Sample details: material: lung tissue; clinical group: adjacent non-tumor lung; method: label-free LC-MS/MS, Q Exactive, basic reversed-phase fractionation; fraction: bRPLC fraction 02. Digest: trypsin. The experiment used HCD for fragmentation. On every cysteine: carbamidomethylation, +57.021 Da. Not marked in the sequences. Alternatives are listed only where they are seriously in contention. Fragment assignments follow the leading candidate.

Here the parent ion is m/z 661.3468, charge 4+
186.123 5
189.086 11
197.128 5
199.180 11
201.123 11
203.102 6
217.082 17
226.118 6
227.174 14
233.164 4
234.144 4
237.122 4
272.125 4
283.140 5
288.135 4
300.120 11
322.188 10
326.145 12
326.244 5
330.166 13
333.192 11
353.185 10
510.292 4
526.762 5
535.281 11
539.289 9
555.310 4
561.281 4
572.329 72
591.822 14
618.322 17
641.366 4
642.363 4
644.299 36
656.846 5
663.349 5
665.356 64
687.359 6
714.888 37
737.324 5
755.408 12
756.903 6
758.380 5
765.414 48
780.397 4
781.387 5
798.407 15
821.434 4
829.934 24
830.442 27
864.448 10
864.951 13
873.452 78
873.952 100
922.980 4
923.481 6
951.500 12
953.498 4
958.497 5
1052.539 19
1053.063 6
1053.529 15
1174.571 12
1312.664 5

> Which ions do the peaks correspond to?
322.188 (y_2 +FR); 572.329 (y_4 +HL); 687.359 (y_5 +D); 535.281 (y_8++ +PRE); 591.822 (y_9++ +L); 665.356 (y_10++ +F); 714.888 (y_11++ +V); 765.414 (y_12++ +T); 829.934 (y_13++ +E); 873.452 (y_14++ +S); 922.980 (y_15++ +V); 951.500 (y_16++ +G); 1052.539 (y_18++ +TT); 539.289 (b_5); 798.407 (b_8 +TTG); 555.310 (y_4-NH3); 526.762 (y_8-NH3++); 1312.664 (y_10-NH3); 756.903 (y_12-NH3++); 821.434 (y_13-NH3++); 864.448 (y_14-H2O++); 864.951 (y_14-NH3++); 326.145 (b_3-NH3); 780.397 (b_8-H2O); 781.387 (b_8-NH3); 656.846 (parent-H2O++++); 186.123 (GK internal); 189.086 (SE-CO internal); 197.128 (PV internal); 201.123 (VT internal); 203.102 (TT internal); 217.082 (SE internal); 330.166 (ETV internal); 830.442 (y_13++ isotope); 873.952 (y_14++ isotope); 923.481 (y_15++ isotope)

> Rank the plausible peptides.
[+43.0058]-NGKPVTTGVSETVFLPREDHLFR (0.99)